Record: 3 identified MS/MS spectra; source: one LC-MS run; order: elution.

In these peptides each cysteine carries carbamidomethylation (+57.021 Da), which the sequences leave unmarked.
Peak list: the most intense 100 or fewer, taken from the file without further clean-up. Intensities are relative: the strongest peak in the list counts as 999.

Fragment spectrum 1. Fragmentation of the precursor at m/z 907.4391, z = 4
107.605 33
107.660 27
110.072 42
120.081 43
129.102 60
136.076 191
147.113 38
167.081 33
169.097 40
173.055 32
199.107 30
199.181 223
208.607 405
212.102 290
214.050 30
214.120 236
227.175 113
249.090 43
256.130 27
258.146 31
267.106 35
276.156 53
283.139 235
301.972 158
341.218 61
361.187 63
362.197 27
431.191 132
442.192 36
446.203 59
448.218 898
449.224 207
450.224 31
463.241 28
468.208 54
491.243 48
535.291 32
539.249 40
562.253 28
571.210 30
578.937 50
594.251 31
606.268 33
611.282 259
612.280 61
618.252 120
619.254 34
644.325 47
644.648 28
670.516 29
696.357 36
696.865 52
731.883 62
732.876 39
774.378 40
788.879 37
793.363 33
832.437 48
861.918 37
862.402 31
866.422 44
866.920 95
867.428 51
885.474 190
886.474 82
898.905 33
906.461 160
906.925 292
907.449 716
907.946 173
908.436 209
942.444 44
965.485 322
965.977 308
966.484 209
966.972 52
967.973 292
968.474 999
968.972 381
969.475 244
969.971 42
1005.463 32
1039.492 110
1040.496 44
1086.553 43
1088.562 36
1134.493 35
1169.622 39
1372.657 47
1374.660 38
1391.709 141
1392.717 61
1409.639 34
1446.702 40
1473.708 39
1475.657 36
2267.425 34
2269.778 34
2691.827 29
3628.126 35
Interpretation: LITDNKAEPSVYDTM(+15.99)PTGPDAPPEHVILDENTK picked at isotope +3 [90%]
Mods: oxidation on M15
What each peak is:
ion	m/z
y18 2+	965.49
a2	199.18
Imm-Y	136.08
b8	885.47
y12	1391.71
b2	227.18
y16 2+ iso1	866.92
b8 iso1	886.47
y13 2+	731.88
y12 iso1	1392.72
y1-H2O	129.10
PTGPD internal	468.21
y12 2+ iso1	696.87
y16 2+ iso2	867.43
y7	832.44
y4	491.24
y16 2+	866.42
Imm-H	110.07
b13	1446.70
b14 2+	774.38
y12-NH3	1374.66
y1	147.11
y12 2+	696.36
y5	606.27
PTG internal	256.13
y3	362.20

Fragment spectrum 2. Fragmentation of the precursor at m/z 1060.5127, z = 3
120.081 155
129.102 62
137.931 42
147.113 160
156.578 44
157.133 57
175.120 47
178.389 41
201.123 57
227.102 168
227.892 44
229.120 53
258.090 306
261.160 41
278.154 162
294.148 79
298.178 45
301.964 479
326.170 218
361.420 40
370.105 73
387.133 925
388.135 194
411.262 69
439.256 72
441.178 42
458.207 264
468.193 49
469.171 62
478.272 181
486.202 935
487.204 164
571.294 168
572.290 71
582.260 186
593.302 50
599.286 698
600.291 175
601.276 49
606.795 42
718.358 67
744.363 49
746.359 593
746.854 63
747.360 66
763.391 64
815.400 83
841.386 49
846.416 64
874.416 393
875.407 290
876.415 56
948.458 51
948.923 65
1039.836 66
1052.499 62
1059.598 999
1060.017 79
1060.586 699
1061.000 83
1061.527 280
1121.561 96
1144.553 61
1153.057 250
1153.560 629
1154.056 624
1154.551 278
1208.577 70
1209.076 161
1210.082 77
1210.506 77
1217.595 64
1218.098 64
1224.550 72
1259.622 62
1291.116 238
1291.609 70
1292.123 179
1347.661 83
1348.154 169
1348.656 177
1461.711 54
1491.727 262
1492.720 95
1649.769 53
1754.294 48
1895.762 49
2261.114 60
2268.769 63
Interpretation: CPEVLFQPSLIGM(+15.99)EAPGIHETTYN(+0.98)SIMK [90%]
Mods: oxidation on M13 and deamidation on N24 | Protein's organism: Arabidopsis thaliana
What each peak is:
ion	m/z
b4	486.20
b3	387.13
b5	599.29
y21 2+	1153.56
y21 2+ iso1	1154.06
b6	746.36
b7	874.42
b2	258.09
y21 2+ iso2	1154.55
a4	458.21
y13	1491.73
b21-H2O 2+	1153.06
y23 2+	1291.12
PEV internal	326.17
b3 iso1	388.14
y4	478.27
y24 2+ iso2	1348.66
b5 iso1	600.29
y24 2+ iso1	1348.15
a5	571.29
PE internal	227.10
b4 iso1	487.20
y2	278.15
y22-NH3 2+	1209.08
y1	147.11
Imm-F	120.08
y21-CH4SO 2+	1121.56
y13 iso1	1492.72
y24 2+	1347.66
y10	1224.55
PEVL internal	439.26
y23 2+ iso1	1291.61
y22-H2O 2+	1208.58
PSLI internal	411.26
a6	718.36
b6 iso1	747.36
y22 2+	1217.60
y22 2+ iso1	1218.10
y15 2+	846.42
y19-H2O 2+	1052.50
y1-H2O	129.10
y21-H2O 2+	1144.55
SL internal	201.12
y26 2+	1461.71
EV internal	229.12
y5	593.30
b4-H2O	468.19
PSL internal	298.18
LF internal	261.16

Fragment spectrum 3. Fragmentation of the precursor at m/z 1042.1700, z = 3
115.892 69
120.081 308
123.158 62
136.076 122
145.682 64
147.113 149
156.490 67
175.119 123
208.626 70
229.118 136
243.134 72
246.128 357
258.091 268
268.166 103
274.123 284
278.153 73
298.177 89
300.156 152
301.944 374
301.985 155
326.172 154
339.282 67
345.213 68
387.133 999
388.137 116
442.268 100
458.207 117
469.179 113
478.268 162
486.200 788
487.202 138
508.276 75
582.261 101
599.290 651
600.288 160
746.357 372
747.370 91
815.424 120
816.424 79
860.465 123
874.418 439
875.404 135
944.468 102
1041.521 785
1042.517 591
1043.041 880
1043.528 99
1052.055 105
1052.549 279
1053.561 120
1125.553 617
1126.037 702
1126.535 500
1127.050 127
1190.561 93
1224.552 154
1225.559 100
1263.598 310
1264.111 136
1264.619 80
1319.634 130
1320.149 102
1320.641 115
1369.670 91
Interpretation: CPEVLFQPSLVGMEAAGIHETTYN(+0.98)SIMK picked at isotope +1 [90%]
Mods: deamidation on N24 | Protein's organism: Arabidopsis thaliana
What each peak is:
ion	m/z
b3	387.13
b4	486.20
b5	599.29
y21 2+	1125.55
b7	874.42
b6	746.36
Imm-F	120.08
b2	258.09
y4	478.27
b5 iso1	600.29
PEV internal	326.17
y10	1224.55
y1	147.11
b4 iso1	487.20
EV internal	229.12
y24 2+	1319.63
Imm-Y	136.08
a4	458.21
b3 iso1	388.14
y10 iso1	1225.56
PSL internal	298.18
y2	278.15

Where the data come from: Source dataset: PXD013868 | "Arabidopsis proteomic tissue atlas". This one is from Arabidopsis thaliana. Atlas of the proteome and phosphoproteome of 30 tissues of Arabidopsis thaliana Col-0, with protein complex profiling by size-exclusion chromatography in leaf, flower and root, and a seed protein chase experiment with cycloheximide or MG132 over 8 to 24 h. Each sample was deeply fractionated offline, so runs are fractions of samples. Experimental condition: strain: Columbia-0; genotype: wild type. Peptides were produced with trypsin as the protease. The spectra come from Q Exactive HF, and fragmentation was by HCD.